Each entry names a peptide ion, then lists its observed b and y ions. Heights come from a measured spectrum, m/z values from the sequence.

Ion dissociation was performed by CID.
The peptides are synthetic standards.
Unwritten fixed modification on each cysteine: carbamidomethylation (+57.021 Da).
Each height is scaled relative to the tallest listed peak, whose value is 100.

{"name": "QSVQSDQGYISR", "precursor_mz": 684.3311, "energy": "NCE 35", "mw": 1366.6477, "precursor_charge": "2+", "peak_mz": [216.098, 262.151, 315.166, 362.193, 375.235, 419.706, 443.225, 463.222, 527.252, 530.257, 538.298, 576.786, 595.320, 620.302, 645.284, 723.378, 773.342, 830.364, 838.405, 925.437, 993.427, 1053.496, 1106.511, 1152.564, 1193.543, 1239.596], "I": [5, 47, 16, 1, 53, 1, 7, 1, 19, 3, 16, 9, 54, 4, 13, 40, 4, 2, 40, 100, 9, 39, 11, 15, 2, 2], "ann": ["b2", "y2", "b3", "y6 2+", "y3", "y7 2+", "b4", "y8 2+", "y9 2+", "b5", "y4", "y10 2+", "y5", "y11 2+", "b6", "y6", "b7", "b8", "y7", "y8", "b9", "y9", "b10", "y10", "b11", "y11"]}

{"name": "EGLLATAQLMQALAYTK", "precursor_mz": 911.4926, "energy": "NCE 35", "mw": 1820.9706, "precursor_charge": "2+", "peak_mz": [300.155, 411.224, 413.239, 463.244, 482.261, 484.277, 583.816, 585.324, 595.345, 619.334, 656.361, 666.382, 669.858, 705.376, 761.919, 784.420, 794.441, 818.461, 897.504, 925.481, 1028.544, 1038.565, 1156.603, 1166.624, 1227.640, 1237.661, 1338.709, 1340.724, 1409.746, 1411.761, 1522.830, 1574.825, 1635.914, 1675.872, 1692.935], "I": [4, 35, 3, 1, 52, 10, 1, 6, 23, 1, 9, 31, 2, 2, 10, 14, 45, 2, 26, 82, 18, 59, 17, 87, 23, 71, 100, 49, 52, 43, 7, 20, 1, 6, 1], "ann": ["b3", "y3", "b4", "y8 2+", "y4", "b5", "y10 2+", "b6", "y5", "y11 2+", "b7", "y6", "y12 2+", "y13 2+", "y14 2+", "b8", "y7", "y15 2+", "b9", "y8", "b10", "y9", "b11", "y10", "b12", "y11", "y12", "b13", "y13", "b14", "y14", "b15", "y15", "b16", "y16"]}

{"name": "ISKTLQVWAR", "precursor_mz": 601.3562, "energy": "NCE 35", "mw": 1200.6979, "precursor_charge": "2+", "peak_mz": [175.119, 201.123, 246.156, 272.179, 329.218, 330.185, 336.208, 430.266, 432.235, 437.251, 501.298, 514.300, 531.304, 543.350, 544.814, 659.362, 671.409, 770.477, 772.446, 873.494, 956.556, 1001.589, 1027.594, 1088.621], "I": [3, 2, 8, 1, 13, 4, 1, 17, 24, 1, 100, 2, 22, 14, 56, 43, 9, 12, 58, 99, 7, 10, 7, 2], "ann": ["y1", "b2", "y2", "b5 2+", "b3", "y5 2+", "b6 2+", "b4", "y3", "y7 2+", "y8 2+", "b9 2+", "y4", "b5", "y9 2+", "y5", "b6", "b7", "y6", "y7", "b8", "y8", "b9", "y9"]}

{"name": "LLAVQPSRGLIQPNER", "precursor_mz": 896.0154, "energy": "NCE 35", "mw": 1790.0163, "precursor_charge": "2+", "peak_mz": [298.213, 304.162, 397.281, 418.204, 433.266, 463.756, 515.257, 525.340, 541.807, 585.323, 622.392, 633.849, 638.890, 643.316, 687.417, 697.879, 709.424, 747.413, 756.400, 782.931, 808.960, 839.473, 865.525, 869.484, 922.547, 926.505, 1035.631, 1082.607, 1148.715, 1169.639, 1266.691, 1276.774, 1373.826, 1394.750, 1487.869, 1493.818, 1564.855, 1616.912], "I": [15, 3, 7, 2, 1, 2, 52, 5, 4, 1, 1, 29, 1, 22, 1, 13, 2, 14, 18, 23, 2, 8, 27, 11, 6, 59, 14, 1, 44, 1, 9, 100, 1, 2, 7, 1, 1, 51], "ann": ["b3", "y2", "b4", "y3", "b8 2+", "y8 2+", "y4", "b5", "y9 2+", "y10 2+", "b6", "y11 2+", "b12 2+", "y5", "b13 2+", "y12 2+", "b7", "y13 2+", "y6", "y14 2+", "b15 2+", "y15 2+", "b8", "y7", "b9", "y8", "b10", "y9", "b11", "y10", "y11", "b12", "b13", "y12", "b14", "y13", "y14", "b15"]}

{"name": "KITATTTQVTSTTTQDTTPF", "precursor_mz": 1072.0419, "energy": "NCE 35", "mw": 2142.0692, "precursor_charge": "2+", "peak_mz": [343.234, 364.187, 414.271, 465.234, 515.319, 523.298, 580.261, 616.366, 617.338, 708.320, 717.414, 718.386, 782.415, 809.368, 839.928, 845.473, 890.452, 910.415, 940.976, 944.541, 989.502, 1011.463, 1045.589, 1098.495, 1132.621, 1199.543, 1233.668, 1298.611, 1334.716, 1426.670, 1435.764, 1527.717, 1563.822, 1628.765, 1678.849, 1729.813, 1779.897, 1800.850, 1880.945, 1901.897], "I": [1, 6, 4, 1, 5, 1, 3, 6, 1, 6, 14, 2, 5, 9, 4, 35, 10, 12, 40, 84, 9, 8, 52, 8, 23, 30, 28, 15, 20, 8, 15, 4, 20, 4, 11, 4, 16, 3, 100, 3], "ann": ["b3", "y3", "b4", "y4", "b5", "b10 2+", "y5", "b6", "b12 2+", "y6", "b7", "b14 2+", "b15 2+", "y7", "b16 2+", "b8", "b17 2+", "y8", "b18 2+", "b9", "b19 2+", "y9", "b10", "y10", "b11", "y11", "b12", "y12", "b13", "y13", "b14", "y14", "b15", "y15", "b16", "y16", "b17", "y17", "b18", "y18"]}

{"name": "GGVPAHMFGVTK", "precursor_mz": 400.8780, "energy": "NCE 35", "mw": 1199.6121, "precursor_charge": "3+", "peak_mz": [115.050, 147.113, 174.118, 202.629, 214.119, 248.160, 260.137, 311.171, 325.658, 341.683, 347.229, 382.208, 410.213, 445.731, 477.237, 494.258, 519.267, 543.792, 551.319, 682.359, 819.418, 854.398], "I": [1, 1, 1, 1, 8, 1, 1, 1, 1, 1, 1, 1, 1, 1, 1, 100, 1, 4, 1, 1, 1, 1], "ann": ["b2", "y1", "y3 2+", "y4 2+", "b3", "y2", "b6 2+", "b4", "b7 2+", "y6 2+", "y3", "b5", "y7 2+", "y8 2+", "b10 2+", "y9 2+", "b6", "y10 2+", "y5", "y6", "y7", "b9"]}

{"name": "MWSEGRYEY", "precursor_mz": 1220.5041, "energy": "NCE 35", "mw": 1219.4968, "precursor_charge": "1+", "peak_mz": [405.159, 474.187, 534.202, 591.223, 630.288, 687.310, 747.324, 816.352, 903.384, 910.388, 1039.430, 1089.464], "I": [2, 1, 2, 2, 3, 65, 48, 7, 11, 12, 100, 6], "ann": ["b3", "y3", "b4", "b5", "y4", "y5", "b6", "y6", "y7", "b7", "b8", "y8"]}

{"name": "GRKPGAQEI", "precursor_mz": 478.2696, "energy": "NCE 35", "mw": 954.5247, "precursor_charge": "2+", "peak_mz": [214.130, 220.142, 261.145, 284.172, 342.225, 348.201, 389.203, 412.722, 439.278, 449.759, 496.299, 517.262, 567.336, 614.314, 695.395, 742.409, 824.437], "I": [14, 1, 2, 6, 26, 25, 6, 100, 5, 6, 9, 2, 22, 28, 33, 7, 3], "ann": ["b2", "b4 2+", "y2", "b6 2+", "b3", "b7 2+", "y3", "b8 2+", "b4", "y8 2+", "b5", "y5", "b6", "y6", "b7", "y7", "b8"]}

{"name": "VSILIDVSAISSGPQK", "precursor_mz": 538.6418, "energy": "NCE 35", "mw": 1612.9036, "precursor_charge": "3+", "peak_mz": [186.616, 187.108, 215.126, 275.171, 300.192, 302.158, 358.701, 372.224, 394.219, 413.276, 429.246, 437.735, 487.269, 516.278, 544.783, 601.325, 603.310, 641.387, 657.867, 714.409, 716.394, 740.455, 757.925, 787.431, 827.487, 874.463, 898.524, 973.531, 1011.608, 1088.558, 1242.694, 1314.726], "I": [1, 10, 2, 1, 7, 2, 3, 3, 4, 18, 7, 9, 5, 15, 1, 27, 52, 11, 54, 100, 30, 8, 27, 5, 4, 6, 21, 1, 2, 1, 1, 1], "ann": ["y3 2+", "b2", "y4 2+", "y2", "b3", "y6 2+", "y7 2+", "y3", "y8 2+", "b4", "y4", "y9 2+", "y10 2+", "y5", "y11 2+", "y12 2+", "y6", "b6", "y13 2+", "y14 2+", "y7", "b7", "y15 2+", "y8", "b8", "y9", "b9", "y10", "b10", "y11", "b13", "y13"]}

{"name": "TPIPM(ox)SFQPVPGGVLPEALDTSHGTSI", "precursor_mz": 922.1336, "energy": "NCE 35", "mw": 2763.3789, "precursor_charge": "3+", "peak_mz": [312.192, 320.182, 351.674, 377.203, 409.188, 409.245, 501.249, 514.262, 556.280, 565.770, 601.294, 614.296, 643.312, 670.838, 702.342, 720.372, 748.883, 790.380, 817.369, 825.920, 875.455, 930.453, 988.010, 1001.490, 1015.492, 1061.544, 1105.060, 1114.560, 1130.532, 1178.578, 1194.599, 1211.613, 1223.110, 1227.104, 1227.585, 1268.634, 1283.646, 1317.149, 1325.656, 1332.173, 1340.669, 1424.724, 1439.738, 1496.759, 1537.808, 1553.781, 1634.861, 1650.833, 1763.904, 1834.941, 1948.025], "I": [2, 1, 1, 1, 1, 1, 1, 3, 1, 1, 3, 24, 1, 8, 8, 1, 1, 5, 35, 99, 2, 3, 2, 3, 1, 1, 1, 100, 1, 1, 22, 1, 2, 2, 51, 1, 1, 15, 3, 1, 6, 8, 1, 1, 18, 1, 1, 15, 1, 1, 1], "ann": ["b3", "y3", "y7 2+", "y4", "y8 2+", "b4", "y10 2+", "y5", "b5", "y11 2+", "y6", "y12 2+", "b6", "y13 2+", "y7", "y14 2+", "y15 2+", "b7", "y8", "y17 2+", "y18 2+", "y9", "y20 2+", "y10", "b9", "y21 2+", "y22 2+", "b10", "y11", "y23 2+", "b23 2+", "b11", "b24 2+", "y24 2+", "y12", "b12", "y25 2+", "b26 2+", "b13", "y26 2+", "y13", "b14", "y14", "y15", "b15", "y16", "b16", "y17", "b17", "b18", "b19"]}

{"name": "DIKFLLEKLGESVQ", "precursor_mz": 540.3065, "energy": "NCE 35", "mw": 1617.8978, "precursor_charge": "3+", "peak_mz": [229.118, 246.145, 333.177, 357.213, 365.729, 380.714, 430.250, 445.235, 462.219, 494.297, 504.282, 519.241, 550.839, 558.319, 579.350, 617.366, 632.325, 643.871, 687.387, 695.901, 730.450, 736.922, 752.443, 760.420, 859.492, 889.463, 987.587, 1002.547, 1100.671, 1157.693, 1286.735], "I": [2, 2, 1, 1, 1, 1, 1, 1, 3, 3, 1, 2, 2, 1, 7, 5, 4, 14, 22, 4, 7, 100, 1, 1, 12, 1, 1, 1, 1, 1, 1], "ann": ["b2", "y2", "y3", "b3", "b6 2+", "y7 2+", "b7 2+", "y8 2+", "y4", "b8 2+", "b4", "y5", "b9 2+", "y10 2+", "b10 2+", "b5", "y6", "b11 2+", "b12 2+", "y12 2+", "b6", "b13 2+", "y13 2+", "y7", "b7", "y8", "b8", "y9", "b9", "b10", "b11"]}

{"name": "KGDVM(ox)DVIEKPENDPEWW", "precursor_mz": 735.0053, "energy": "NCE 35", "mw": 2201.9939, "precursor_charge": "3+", "peak_mz": [205.097, 274.131, 301.151, 331.644, 381.179, 391.176, 400.219, 437.721, 502.242, 520.219, 547.254, 566.289, 600.770, 614.816, 617.272, 662.281, 665.291, 679.337, 721.833, 761.350, 771.367, 793.872, 828.881, 842.398, 846.342, 874.434, 902.398, 906.920, 975.384, 999.959, 1003.477, 1009.446, 1037.957, 1072.437, 1131.571, 1200.532, 1228.624, 1329.575, 1357.667, 1442.659, 1471.710, 1586.737], "I": [1, 1, 1, 1, 1, 4, 1, 1, 1, 1, 1, 1, 1, 1, 3, 1, 1, 2, 1, 2, 1, 9, 1, 1, 1, 2, 1, 43, 1, 100, 3, 1, 1, 3, 1, 1, 1, 1, 1, 1, 1, 1], "ann": ["y1", "b5 2+", "b3", "b6 2+", "b7 2+", "y2", "b4", "b8 2+", "b9 2+", "y3", "b5", "b10 2+", "y9 2+", "b11 2+", "y4", "b6", "y10 2+", "b12 2+", "y11 2+", "b7", "y12 2+", "b14 2+", "y13 2+", "b15 2+", "y6", "b8", "y14 2+", "b16 2+", "y7", "b17 2+", "b9", "y16 2+", "y17 2+", "y8", "b10", "y9", "b11", "y10", "b12", "y11", "b13", "b14"]}

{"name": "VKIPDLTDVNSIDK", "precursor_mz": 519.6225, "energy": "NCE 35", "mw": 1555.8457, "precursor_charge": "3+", "peak_mz": [147.113, 171.131, 188.116, 219.657, 228.171, 262.140, 277.171, 288.653, 333.713, 338.187, 341.255, 375.224, 384.237, 395.701, 438.307, 441.750, 446.225, 462.256, 491.284, 502.767, 548.306, 553.334, 560.280, 576.299, 591.822, 608.806, 648.364, 665.348, 666.419, 675.367, 705.877, 729.396, 767.466, 790.394, 882.493, 891.442, 981.562, 1004.526, 1119.553, 1182.636], "I": [1, 1, 1, 1, 20, 10, 3, 5, 17, 12, 15, 39, 72, 23, 2, 71, 79, 22, 77, 12, 19, 17, 4, 84, 6, 36, 16, 50, 53, 44, 22, 9, 22, 100, 16, 22, 3, 1, 1, 1], "ann": ["y1", "b3 2+", "y3 2+", "b4 2+", "b2", "y2", "b5 2+", "y5 2+", "b6 2+", "y6 2+", "b3", "y3", "b7 2+", "y7 2+", "b4", "b8 2+", "y8 2+", "y4", "b9 2+", "y9 2+", "b10 2+", "b5", "y10 2+", "y5", "b11 2+", "y11 2+", "b12 2+", "y12 2+", "b6", "y6", "b13 2+", "y13 2+", "b7", "y7", "b8", "y8", "b9", "y9", "y10", "b11"]}

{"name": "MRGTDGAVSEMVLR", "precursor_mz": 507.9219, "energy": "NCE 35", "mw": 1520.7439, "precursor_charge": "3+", "peak_mz": [173.089, 175.119, 223.613, 259.660, 281.126, 288.149, 288.203, 309.637, 324.181, 345.155, 345.170, 367.697, 387.271, 394.690, 417.231, 438.206, 446.218, 452.750, 481.260, 502.727, 518.312, 538.774, 561.245, 568.247, 589.298, 617.781, 617.808, 618.266, 647.354, 674.323, 689.304, 695.859, 734.387, 788.372, 833.455, 875.404, 904.492, 961.514, 1004.447, 1135.487, 1234.555, 1234.610], "I": [1, 14, 1, 2, 1, 30, 30, 1, 5, 11, 11, 67, 48, 90, 28, 35, 3, 1, 3, 24, 73, 1, 6, 38, 3, 46, 46, 46, 42, 45, 58, 3, 100, 44, 7, 3, 1, 1, 3, 1, 1, 1], "ann": ["b3 2+", "y1", "b4 2+", "y4 2+", "b5 2+", "b2", "y2", "b6 2+", "y5 2+", "b7 2+", "b3", "y6 2+", "y3", "b8 2+", "y7 2+", "b9 2+", "b4", "y8 2+", "y9 2+", "b10 2+", "y4", "y10 2+", "b5", "b11 2+", "y11 2+", "b12 2+", "y12 2+", "b6", "y5", "b13 2+", "b7", "y13 2+", "y6", "b8", "y7", "b9", "y8", "y9", "b10", "b11", "b12", "y12"]}